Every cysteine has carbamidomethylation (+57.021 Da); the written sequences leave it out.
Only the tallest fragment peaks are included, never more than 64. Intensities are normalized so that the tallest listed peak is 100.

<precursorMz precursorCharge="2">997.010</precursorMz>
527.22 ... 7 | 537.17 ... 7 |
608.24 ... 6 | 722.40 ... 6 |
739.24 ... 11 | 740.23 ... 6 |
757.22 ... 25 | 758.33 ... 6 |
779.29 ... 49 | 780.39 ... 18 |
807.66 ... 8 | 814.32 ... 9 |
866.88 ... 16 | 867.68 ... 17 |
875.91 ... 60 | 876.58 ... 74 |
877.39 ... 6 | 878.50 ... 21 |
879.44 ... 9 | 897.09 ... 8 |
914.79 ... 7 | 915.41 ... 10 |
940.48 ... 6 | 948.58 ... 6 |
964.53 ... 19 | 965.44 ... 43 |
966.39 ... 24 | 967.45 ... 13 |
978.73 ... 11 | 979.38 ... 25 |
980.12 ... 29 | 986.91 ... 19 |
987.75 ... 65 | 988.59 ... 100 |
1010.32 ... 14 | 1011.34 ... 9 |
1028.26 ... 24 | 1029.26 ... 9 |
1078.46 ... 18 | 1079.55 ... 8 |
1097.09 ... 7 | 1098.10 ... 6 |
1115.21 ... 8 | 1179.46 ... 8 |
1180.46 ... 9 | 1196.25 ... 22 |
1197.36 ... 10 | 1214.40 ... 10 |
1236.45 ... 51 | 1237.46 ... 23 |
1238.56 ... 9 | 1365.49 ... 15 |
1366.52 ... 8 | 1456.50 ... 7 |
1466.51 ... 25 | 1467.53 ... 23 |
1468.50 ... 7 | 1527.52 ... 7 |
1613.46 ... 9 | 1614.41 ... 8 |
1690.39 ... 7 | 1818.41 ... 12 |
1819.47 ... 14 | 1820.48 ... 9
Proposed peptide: LEHFTEGTLSVGNAAYKR
Probability: 0.99
Elemental formula: C88H137N25O28; Monoisotopic mass: 1992.0065 Da; Bond coverage: 15 of 17; Precursor neutral mass: 1992.005 Da; Order not fixed by the main ion series: Y16-R18
Matched peaks:
527.22 ... 7 b4+ | 537.17 ... 7 y4+ |
608.24 ... 6 y5+ | 722.40 ... 6 y6+ |
739.24 ... 11 b6-H2O+ | 740.23 ... 6 b6-H2O+ isotope |
757.22 ... 25 b6+ | 758.33 ... 6 b6+ isotope |
779.29 ... 49 y7+ | 780.39 ... 18 y7+ isotope |
807.66 ... 8 y15++ | 814.32 ... 9 b7+ |
866.88 ... 16 n/a | 867.68 ... 17 n/a |
875.91 ... 60 y16++ | 876.58 ... 74 n/a |
877.39 ... 6 n/a | 878.50 ... 21 y8+ |
879.44 ... 9 y8+ isotope | 897.09 ... 8 b8-H2O+ |
914.79 ... 7 n/a | 915.41 ... 10 b8+ |
940.48 ... 6 y17++ | 948.58 ... 6 n/a |
964.53 ... 19 n/a | 965.44 ... 43 y9+ |
966.39 ... 24 y9+ isotope | 967.45 ... 13 n/a |
978.73 ... 11 n/a | 979.38 ... 25 n/a |
980.12 ... 29 n/a | 986.91 ... 19 n/a |
987.75 ... 65 prec-H2O++ | 988.59 ... 100 n/a |
1010.32 ... 14 b9-H2O+ | 1011.34 ... 9 b9-H2O+ isotope |
1028.26 ... 24 b9+ | 1029.26 ... 9 b9+ isotope |
1078.46 ... 18 y10+ | 1079.55 ... 8 y10+ isotope |
1097.09 ... 7 n/a | 1098.10 ... 6 n/a |
1115.21 ... 8 b10+ | 1179.46 ... 8 y11+ |
1180.46 ... 9 n/a | 1196.25 ... 22 n/a |
1197.36 ... 10 n/a | 1214.40 ... 10 b11+ |
1236.45 ... 51 y12+ | 1237.46 ... 23 y12+ isotope |
1238.56 ... 9 n/a | 1365.49 ... 15 y13+ |
1366.52 ... 8 y13+ isotope | 1456.50 ... 7 b14+ |
1466.51 ... 25 y14+ | 1467.53 ... 23 y14+ isotope |
1468.50 ... 7 n/a | 1527.52 ... 7 b15+ |
1613.46 ... 9 y15+ | 1614.41 ... 8 y15+ isotope |
1690.39 ... 7 n/a | 1818.41 ... 12 n/a |
1819.47 ... 14 n/a | 1820.48 ... 9 n/a

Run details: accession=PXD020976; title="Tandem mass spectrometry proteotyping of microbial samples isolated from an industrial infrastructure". Proteins were subjected to digestion with trypsin. Instrument = LTQ Orbitrap. Fragments were measured at unit resolution, so match them within 0.5 m/z.